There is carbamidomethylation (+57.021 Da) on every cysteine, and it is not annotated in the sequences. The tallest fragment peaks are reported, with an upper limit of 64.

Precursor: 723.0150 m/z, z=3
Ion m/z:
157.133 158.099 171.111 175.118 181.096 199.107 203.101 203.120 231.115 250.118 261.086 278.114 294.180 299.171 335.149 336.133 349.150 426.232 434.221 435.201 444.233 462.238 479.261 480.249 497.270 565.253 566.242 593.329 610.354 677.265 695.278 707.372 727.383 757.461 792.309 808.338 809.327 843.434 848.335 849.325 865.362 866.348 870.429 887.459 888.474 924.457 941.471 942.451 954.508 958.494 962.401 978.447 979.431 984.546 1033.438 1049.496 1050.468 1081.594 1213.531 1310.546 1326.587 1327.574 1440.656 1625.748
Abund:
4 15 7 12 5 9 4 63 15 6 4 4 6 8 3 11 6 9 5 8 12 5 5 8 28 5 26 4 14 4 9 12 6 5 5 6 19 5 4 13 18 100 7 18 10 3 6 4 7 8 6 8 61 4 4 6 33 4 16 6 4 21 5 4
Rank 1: MVPTINAINYALGN(deam)EMVCR
Conf.: 0.75
Observed mass: 2166.023 Da
Peak annotations:
m/z 171.111: int(LG)
m/z 175.118: y1
m/z 181.096: int(PT-H2O)
m/z 199.107: int(PT)
m/z 203.120: a2
m/z 231.115: b2
m/z 250.118: int(NY-CO)
m/z 278.114: int(NY)
m/z 299.171: int(INA)
m/z 335.149: y2
m/z 349.150: int(NYA)
m/z 426.232: int(PTIN)
m/z 434.221: y3
m/z 497.270: int(PTINA)
m/z 565.253: y4
m/z 610.354: int(PTINAI)
m/z 727.383: b7
m/z 809.327: y6
m/z 848.335: y7-H2O
m/z 849.325: y7-NH3
m/z 866.348: y7
m/z 954.508: b9
m/z 962.401: y8-NH3
m/z 979.431: y8
m/z 1033.438: y9-NH3
m/z 1050.468: y9
m/z 1213.531: y10
m/z 1310.546: y11-NH3
m/z 1327.574: y11
m/z 1440.656: y12
m/z 1625.748: y14

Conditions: Source species: Homo sapiens. Experimental condition: material: retinal pigment epithelium, organelle-enriched fraction; clinical group: no AMD (Minnesota Grading System stage 1). Proteolysis: trypsin. MS/MS acquired on Orbitrap Fusion Lumos.